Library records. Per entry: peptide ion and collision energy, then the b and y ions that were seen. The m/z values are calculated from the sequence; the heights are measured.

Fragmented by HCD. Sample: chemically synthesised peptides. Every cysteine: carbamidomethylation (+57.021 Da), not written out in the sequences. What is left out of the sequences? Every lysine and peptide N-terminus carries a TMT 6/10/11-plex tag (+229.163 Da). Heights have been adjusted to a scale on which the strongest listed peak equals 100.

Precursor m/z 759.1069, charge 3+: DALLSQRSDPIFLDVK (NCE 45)
345.197 | 58 b_1
376.276 | 100 y_1
416.234 | 61 b_2
475.344 | 79 y_2
482.307 | 11 y_6++
507.301 | 13 b_7++
529.318 | 90 b_3
550.817 | 6 b_8++
590.371 | 27 y_3
608.330 | 82 b_9++
642.402 | 62 b_4
656.857 | 5 b_10++
703.455 | 16 y_4
713.399 | 2 b_11++
729.434 | 32 b_5
786.933 | 3 b_12++
843.475 | 4 b_13++
850.524 | 19 y_5
857.493 | 13 b_6
900.988 | 7 b_14++
963.608 | 3 y_6
966.062 | 4 y_15++
1060.660 | 15 y_7
1175.687 | 4 y_8
1215.653 | 15 b_9

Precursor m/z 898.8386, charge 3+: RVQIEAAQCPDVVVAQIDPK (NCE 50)
193.639 | 1 b_1++
307.203 | 6 b_3++
363.745 | 2 b_4++
376.276 | 47 y_1
386.271 | 17 b_1
428.266 | 36 b_5++
463.785 | 16 b_6++
473.328 | 100 y_2
485.340 | 5 b_2
499.303 | 14 b_7++
549.840 | 3 y_8++
563.333 | 14 b_8++
588.355 | 3 y_3
613.398 | 9 b_3
643.348 | 3 b_9++
726.482 | 4 b_4
749.388 | 5 b_11++
855.525 | 21 b_5
926.562 | 14 b_6
997.599 | 13 b_7
1098.672 | 5 y_8
1125.658 | 8 b_8
1285.688 | 2 b_9
1497.768 | 3 b_11

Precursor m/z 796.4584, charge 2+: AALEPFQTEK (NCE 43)
301.207 | 62 b_1
372.244 | 100 b_2
376.276 | 34 y_1
485.328 | 52 b_3
505.318 | 15 y_2
606.366 | 17 y_3
614.371 | 47 b_4
711.424 | 5 b_5
734.425 | 7 y_4
858.492 | 3 b_6
881.493 | 5 y_5
978.546 | 19 y_6
986.551 | 3 b_7
1107.588 | 2 y_7
1291.710 | 1 y_9

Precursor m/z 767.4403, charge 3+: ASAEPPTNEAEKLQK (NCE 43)
301.207 | 40 b_1
376.276 | 33 y_1
388.239 | 54 b_2
459.276 | 57 b_3
487.842 | 8 y_4++
504.334 | 24 y_2
552.363 | 2 y_5++
587.882 | 6 y_6++
588.319 | 100 b_4
617.418 | 20 y_3
685.372 | 12 b_5
709.424 | 2 y_8++
759.948 | 2 y_9++
808.475 | 9 y_10++
842.451 | 3 b_12++
857.001 | 13 y_11++
883.472 | 2 b_7
974.676 | 5 y_4
997.515 | 2 b_8
1000.557 | 2 y_14++
1103.719 | 3 y_5
1126.558 | 2 b_9
1174.756 | 3 y_6

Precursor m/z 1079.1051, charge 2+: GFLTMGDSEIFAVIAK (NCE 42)
287.192 | 63 b_1
376.276 | 64 y_1
434.260 | 100 b_2
447.313 | 67 y_2
547.344 | 64 b_3
560.397 | 38 y_3
648.392 | 53 b_4
659.465 | 13 y_4
730.502 | 10 y_5
779.432 | 17 b_5
836.454 | 7 b_6
877.571 | 8 y_6
951.481 | 37 b_7
990.655 | 3 y_7
1038.513 | 10 b_8
1167.555 | 39 b_9
1206.729 | 2 y_9
1280.639 | 12 b_10
1427.708 | 7 b_11
1498.745 | 3 b_12

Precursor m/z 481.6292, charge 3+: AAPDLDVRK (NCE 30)
301.207 | 3 b_1
316.226 | 100 y_3++
372.244 | 7 b_2
376.276 | 5 y_1
430.282 | 21 y_5++
536.322 | 2 y_7++
571.840 | 2 y_8++
584.324 | 18 b_4
697.408 | 1 b_5
812.435 | 32 b_6

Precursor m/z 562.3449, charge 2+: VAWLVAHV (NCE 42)
255.145 | 50 y_2
326.182 | 11 y_3
329.239 | 24 b_1
400.276 | 51 b_2
425.251 | 3 y_4
586.355 | 91 b_3
699.439 | 100 b_4
798.508 | 45 b_5
869.545 | 18 b_6

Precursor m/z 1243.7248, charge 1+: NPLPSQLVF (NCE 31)
344.213 | 48 b_1
441.266 | 32 b_2
554.350 | 100 b_3
651.403 | 2 b_4
690.382 | 12 y_6
738.435 | 9 b_5
803.466 | 1 y_7
866.493 | 26 b_6
900.519 | 9 y_8
979.577 | 27 b_7
1078.646 | 18 b_8

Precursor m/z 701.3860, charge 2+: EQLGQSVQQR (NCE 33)
175.119 | 78 y_1
303.178 | 16 y_2
359.213 | 100 b_1
431.236 | 18 y_3
487.271 | 68 b_2
530.305 | 9 y_4
600.355 | 53 b_3
617.337 | 24 y_5
657.377 | 24 b_4
745.395 | 11 y_6
785.435 | 38 b_5
802.417 | 59 y_7
872.468 | 35 b_6
915.501 | 34 y_8
971.536 | 39 b_7
1043.559 | 43 y_9
1099.594 | 31 b_8
1227.653 | 16 b_9

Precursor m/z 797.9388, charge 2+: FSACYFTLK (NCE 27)
376.276 | 100 y_1
377.239 | 70 b_1
464.271 | 34 b_2
489.360 | 27 y_2
535.308 | 35 b_3
590.407 | 38 y_3
695.338 | 29 b_4
737.476 | 37 y_4
858.402 | 30 b_5
900.539 | 19 y_5
1005.470 | 23 b_6
1060.570 | 23 y_6
1106.518 | 15 b_7
1131.607 | 12 y_7
1218.639 | 27 y_8
1219.602 | 30 b_8

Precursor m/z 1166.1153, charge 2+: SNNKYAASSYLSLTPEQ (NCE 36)
147.076 | 21 y_1
276.119 | 10 y_2
317.202 | 4 b_1
373.172 | 70 y_3
431.245 | 3 b_2
474.219 | 18 y_4
545.288 | 3 b_3
647.861 | 34 b_8++
691.377 | 78 b_9++
772.909 | 100 b_10++
829.451 | 79 b_11++
872.967 | 89 b_12++
902.546 | 14 b_4
929.509 | 8 b_13++
980.033 | 9 b_14++
1065.609 | 13 b_5
1136.646 | 14 b_6
1207.684 | 12 b_7
1294.716 | 7 b_8
1381.748 | 7 b_9
1544.811 | 9 b_10
1657.895 | 5 b_11

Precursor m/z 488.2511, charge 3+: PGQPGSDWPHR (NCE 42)
156.593 | 1 y_2++
175.119 | 64 y_1
205.119 | 9 y_3++
312.178 | 22 y_2
327.223 | 1 b_1
384.244 | 75 b_2
409.231 | 87 y_3
476.225 | 1 y_8++
512.303 | 100 b_3
595.310 | 58 y_4
666.377 | 5 b_5
710.337 | 6 y_5
753.409 | 1 b_6
797.369 | 7 y_6
854.390 | 12 y_7
868.436 | 13 b_7
951.443 | 6 y_8

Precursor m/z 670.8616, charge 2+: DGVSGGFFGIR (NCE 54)
175.119 | 100 y_1
288.203 | 4 y_2
345.197 | 73 b_1
402.219 | 90 b_2
492.293 | 7 y_4
501.287 | 40 b_3
588.319 | 25 b_4
645.341 | 38 b_5
702.362 | 64 b_6
849.430 | 6 b_7
996.526 | 4 y_10

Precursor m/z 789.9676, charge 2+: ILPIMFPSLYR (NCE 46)
175.119 | 48 y_1
318.179 | 1 y_5++
338.182 | 9 y_2
343.254 | 100 b_1
451.266 | 4 y_3
456.338 | 63 b_2
538.298 | 2 y_4
553.391 | 10 b_3
635.351 | 18 y_5
666.475 | 31 b_4
782.420 | 8 y_6
797.516 | 18 b_5
913.460 | 8 y_7
944.584 | 5 b_6
1026.544 | 3 y_8
1123.597 | 19 y_9
1236.681 | 7 y_10